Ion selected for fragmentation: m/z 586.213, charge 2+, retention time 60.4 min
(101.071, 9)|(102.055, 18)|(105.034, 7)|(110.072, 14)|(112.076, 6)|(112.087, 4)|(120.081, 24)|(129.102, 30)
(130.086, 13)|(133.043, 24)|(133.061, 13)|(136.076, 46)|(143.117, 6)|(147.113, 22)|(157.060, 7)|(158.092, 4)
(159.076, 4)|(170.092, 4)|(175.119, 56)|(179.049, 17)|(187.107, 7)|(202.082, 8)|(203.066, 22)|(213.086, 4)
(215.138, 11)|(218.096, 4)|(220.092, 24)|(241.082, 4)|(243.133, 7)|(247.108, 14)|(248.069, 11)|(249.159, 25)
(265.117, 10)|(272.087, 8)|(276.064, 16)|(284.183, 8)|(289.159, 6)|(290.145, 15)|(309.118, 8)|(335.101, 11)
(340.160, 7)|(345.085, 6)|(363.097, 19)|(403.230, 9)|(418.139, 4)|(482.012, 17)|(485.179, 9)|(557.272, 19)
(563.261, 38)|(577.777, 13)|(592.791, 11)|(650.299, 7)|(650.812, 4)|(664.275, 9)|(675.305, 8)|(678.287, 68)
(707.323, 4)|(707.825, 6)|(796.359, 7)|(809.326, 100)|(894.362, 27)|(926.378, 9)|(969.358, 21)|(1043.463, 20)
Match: SN[+0.9840]C[+57.0215]MDC[+57.0215]LDR (99%)
PTMs: deamidation on N2, carbamidomethylation on C3 and carbamidomethylation on C6 | Chemical formula: C42H70N14O19S3 | Intensity explained: 41% | Backbone bonds with an ion: 7 of 8 | Precursor neutral mass: 1170.411 Da | Residues the ladder does not order: S1-N2
Fragment matches:
809.326: y6
678.287: y5
175.119: y1
563.261: y4
133.043: C(cam) immonium
203.066: b2
969.358: y7
363.097: b3
290.145: y2
335.101: a3
485.179: y7²⁺
403.230: y3
345.085: b3-H2O
112.087: R-NH3 immonium
158.092: y1-NH3

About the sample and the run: The sample originates from Homo sapiens. Conditions of this sample: material: colorectal tissue, microdissected cells (FFPE); clinical group: adenoma. The proteins underwent trypsin digestion. Fragmented using HCD.